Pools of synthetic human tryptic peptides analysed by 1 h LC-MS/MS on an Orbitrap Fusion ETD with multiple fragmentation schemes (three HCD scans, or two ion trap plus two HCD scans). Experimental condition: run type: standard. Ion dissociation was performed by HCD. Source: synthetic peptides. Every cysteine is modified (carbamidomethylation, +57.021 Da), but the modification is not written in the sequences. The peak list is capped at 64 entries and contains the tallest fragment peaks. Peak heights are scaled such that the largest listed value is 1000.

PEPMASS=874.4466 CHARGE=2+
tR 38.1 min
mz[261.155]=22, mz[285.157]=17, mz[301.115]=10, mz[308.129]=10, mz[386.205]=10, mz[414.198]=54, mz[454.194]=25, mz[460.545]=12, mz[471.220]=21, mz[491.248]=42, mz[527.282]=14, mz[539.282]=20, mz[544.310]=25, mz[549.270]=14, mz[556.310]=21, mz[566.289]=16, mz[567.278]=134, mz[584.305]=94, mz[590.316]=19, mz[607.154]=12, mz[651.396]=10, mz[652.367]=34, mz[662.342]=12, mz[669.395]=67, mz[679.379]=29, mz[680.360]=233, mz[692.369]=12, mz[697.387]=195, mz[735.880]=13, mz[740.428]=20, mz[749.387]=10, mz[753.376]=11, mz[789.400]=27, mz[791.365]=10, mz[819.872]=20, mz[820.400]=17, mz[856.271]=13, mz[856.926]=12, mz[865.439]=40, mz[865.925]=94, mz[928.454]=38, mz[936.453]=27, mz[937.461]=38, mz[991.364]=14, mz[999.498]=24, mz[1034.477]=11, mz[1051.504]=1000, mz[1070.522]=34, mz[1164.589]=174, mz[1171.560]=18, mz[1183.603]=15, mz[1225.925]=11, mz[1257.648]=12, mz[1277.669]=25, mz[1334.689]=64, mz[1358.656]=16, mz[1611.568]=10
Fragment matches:
261.155,y2
491.248,y4
590.316,y5
753.376,y6
1051.504,y9
1164.589,y10
1277.669,y11
1334.689,y12
789.400,y14²⁺
285.157,b3
414.198,b4
471.220,b5
584.305,b6
697.387,b7
1257.648,b12
936.453,y8-H2O
1034.477,y9-NH3
454.194,b5-NH3
566.289,b6-H2O
567.278,b6-NH3
679.379,b7-H2O
680.360,b7-NH3
386.205,a4
556.310,a6
669.395,a7
865.439,p-H2O²⁺
865.925,p-NH3²⁺
301.115,int(GNE)
Assignment: LGNEGLIPSNYVTENK - 0.99
Molecular formula: C76H122N20O27 | Calculated mass: 1746.8788 Da | Precursor error: -0.1 ppm | Matched intensity: 83% | Backbone bonds with an ion: 10 of 15 | Residues the ladder does not order: L1-G2, P8-N10, T13-E14, N15-K16